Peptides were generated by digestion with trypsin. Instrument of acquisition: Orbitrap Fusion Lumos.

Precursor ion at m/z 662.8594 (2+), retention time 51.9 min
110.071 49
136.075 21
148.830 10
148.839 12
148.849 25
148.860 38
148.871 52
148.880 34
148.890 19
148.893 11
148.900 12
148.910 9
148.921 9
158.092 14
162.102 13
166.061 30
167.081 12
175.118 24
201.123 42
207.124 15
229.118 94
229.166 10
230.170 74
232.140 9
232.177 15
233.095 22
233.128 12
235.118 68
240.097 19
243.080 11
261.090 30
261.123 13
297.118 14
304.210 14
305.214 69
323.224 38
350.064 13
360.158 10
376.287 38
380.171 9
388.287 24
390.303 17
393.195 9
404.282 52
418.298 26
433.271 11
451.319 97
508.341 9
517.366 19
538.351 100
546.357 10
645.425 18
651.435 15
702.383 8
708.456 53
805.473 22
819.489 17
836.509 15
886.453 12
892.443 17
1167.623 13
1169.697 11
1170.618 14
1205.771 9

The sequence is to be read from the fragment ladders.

With m/z 662.8594 and charge 2+, the precursor has a neutral mass of 1323.704 Da.

Start at 19.018 (water plus a proton) and follow the y series from the C-terminus:
y1 451.319: +432.301 = K(+304.21)
y2 538.351: +87.032 = S
y3 651.435: +113.084 = L/I
y4 708.456: +57.021 = G
y5 836.509: +128.053 = Q
Subtract the last y ion from the whole peptide (MH+): 488.20 = an unresolved gap

b series, N-terminal residue first, counted from a proton (1.007):
b2 229.118: +228.111 = perhaps D + L/I, or E + V, or M + P (order unknown)
b3 360.158: +131.040 = M

From b 360.158, y 836.509 and the neutral mass: 129.05 = E

The steps fix (228.111 Da)MEQGLSK(+304.21), where a mass stands for residues that they leave open. Mass does not tell L from I, so L stands for either.

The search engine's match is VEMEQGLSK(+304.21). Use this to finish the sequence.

The gap of 228.111 is VE, calculated 228.111.
Its calculated mass is 1323.703 Da, and the precursor gives 1323.704.

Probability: 0.99
Assigned peaks:
- y1, 451.319
- y2, 538.351
- y3, 651.435
- y4, 708.456
- y5, 836.509
- b2, 229.118
- b3, 360.158
- y5-NH3, 819.489
- a2, 201.123
- intact tag, 305.214